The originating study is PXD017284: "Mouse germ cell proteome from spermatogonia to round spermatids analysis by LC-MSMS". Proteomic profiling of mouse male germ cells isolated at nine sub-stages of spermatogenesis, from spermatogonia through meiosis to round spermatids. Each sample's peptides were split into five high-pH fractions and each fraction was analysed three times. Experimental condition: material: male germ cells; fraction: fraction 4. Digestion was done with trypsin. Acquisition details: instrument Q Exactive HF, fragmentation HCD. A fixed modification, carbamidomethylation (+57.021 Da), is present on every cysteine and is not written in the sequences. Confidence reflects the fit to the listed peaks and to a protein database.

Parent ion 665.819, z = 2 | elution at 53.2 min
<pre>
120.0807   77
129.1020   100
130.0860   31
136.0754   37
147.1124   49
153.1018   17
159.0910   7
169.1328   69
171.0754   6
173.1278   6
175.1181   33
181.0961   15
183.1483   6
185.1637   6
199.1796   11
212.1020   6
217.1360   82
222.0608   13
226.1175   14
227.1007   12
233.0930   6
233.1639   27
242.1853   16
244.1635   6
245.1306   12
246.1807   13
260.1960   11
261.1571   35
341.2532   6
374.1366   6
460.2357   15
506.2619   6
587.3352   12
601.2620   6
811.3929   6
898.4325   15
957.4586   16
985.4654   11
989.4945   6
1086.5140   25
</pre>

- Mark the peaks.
  imm F (120.08), y1-H2O (129.10), y1-NH3 (130.09), y1 (147.11), a2 (217.14), b2 (245.13), y2 (246.18), y4 (506.26), y7 (811.39), y8 (898.43), y9 (985.47), y10 (1086.51)

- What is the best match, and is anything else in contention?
  IMTSSFSAMEVK
Confidence in the match: 99%